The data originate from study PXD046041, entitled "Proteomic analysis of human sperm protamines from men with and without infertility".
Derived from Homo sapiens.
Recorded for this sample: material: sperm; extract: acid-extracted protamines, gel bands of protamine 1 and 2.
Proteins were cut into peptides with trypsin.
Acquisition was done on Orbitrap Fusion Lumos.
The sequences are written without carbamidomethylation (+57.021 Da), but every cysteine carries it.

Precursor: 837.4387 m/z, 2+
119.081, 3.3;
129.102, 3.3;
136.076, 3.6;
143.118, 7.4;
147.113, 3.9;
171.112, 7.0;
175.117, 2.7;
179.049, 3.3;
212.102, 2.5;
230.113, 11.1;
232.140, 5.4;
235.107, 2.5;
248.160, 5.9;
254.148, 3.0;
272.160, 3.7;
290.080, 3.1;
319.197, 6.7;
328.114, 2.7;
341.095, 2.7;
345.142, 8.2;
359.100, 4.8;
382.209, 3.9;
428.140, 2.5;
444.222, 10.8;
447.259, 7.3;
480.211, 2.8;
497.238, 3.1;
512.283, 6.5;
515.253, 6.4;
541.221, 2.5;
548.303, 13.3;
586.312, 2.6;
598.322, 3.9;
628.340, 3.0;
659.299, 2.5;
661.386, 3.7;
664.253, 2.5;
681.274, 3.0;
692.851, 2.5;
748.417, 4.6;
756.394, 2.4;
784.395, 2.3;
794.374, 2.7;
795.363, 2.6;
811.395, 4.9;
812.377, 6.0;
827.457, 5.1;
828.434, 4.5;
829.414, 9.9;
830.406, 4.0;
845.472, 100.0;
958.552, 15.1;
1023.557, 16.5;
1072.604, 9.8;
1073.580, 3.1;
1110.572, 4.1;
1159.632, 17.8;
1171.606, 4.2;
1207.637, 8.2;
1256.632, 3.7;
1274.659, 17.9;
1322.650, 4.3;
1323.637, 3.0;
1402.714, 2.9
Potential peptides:
* GLTQDSNLPSLTQATK: very high, 99%
Modifications: none | Calculated mass: 1672.8632 Da | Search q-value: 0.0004 | Organism: Homo sapiens | Measured neutral mass: 1672.863 Da | Residues whose order the peaks leave open: G1-L2
Peak identities:
845.472	y8
1274.659	y12
1159.632	y11
958.552	y9
548.303	y5
230.113	internal-TQ
1072.604	y10
345.142	internal-TQD
143.118	a2
447.259	y4
171.112	b2
319.197	y3
812.377	b8-NH3
248.160	y2
827.457	y8-H2O
811.395	b8-H2O
748.417	y7
828.434	p-H2O^2+
147.113	y1
382.209	b4-H2O
598.322	internal-PSLTQA
272.160	b3
661.386	y6
129.102	y1-H2O
497.238	b5-H2O
254.148	b3-H2O
1402.714	y13
212.102	internal-TQ-H2O
692.851	y13-H2O^2+